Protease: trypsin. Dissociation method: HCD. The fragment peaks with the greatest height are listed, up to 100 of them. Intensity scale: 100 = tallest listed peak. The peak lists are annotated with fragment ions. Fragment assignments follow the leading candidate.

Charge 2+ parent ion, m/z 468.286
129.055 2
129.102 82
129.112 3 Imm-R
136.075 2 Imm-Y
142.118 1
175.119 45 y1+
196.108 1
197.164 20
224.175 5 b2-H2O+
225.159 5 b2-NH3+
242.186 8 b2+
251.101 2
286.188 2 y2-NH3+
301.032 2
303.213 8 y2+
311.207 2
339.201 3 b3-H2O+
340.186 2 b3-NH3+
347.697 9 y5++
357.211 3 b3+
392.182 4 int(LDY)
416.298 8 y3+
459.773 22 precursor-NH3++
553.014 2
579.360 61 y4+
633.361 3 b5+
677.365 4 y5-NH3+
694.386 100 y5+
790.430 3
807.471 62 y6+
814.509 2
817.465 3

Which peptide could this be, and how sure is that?
KLDYLKR, 99%

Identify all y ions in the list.
y1, y2, y3, y4, y5 and y6.

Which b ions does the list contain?
b2, b3 and b5.

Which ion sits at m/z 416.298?
mz=416.298; ion=y3+; description=the last 3 residues (LKR), charge 1+

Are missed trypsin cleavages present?
The enzyme failed to cut after K1 and K6, giving a count of 2.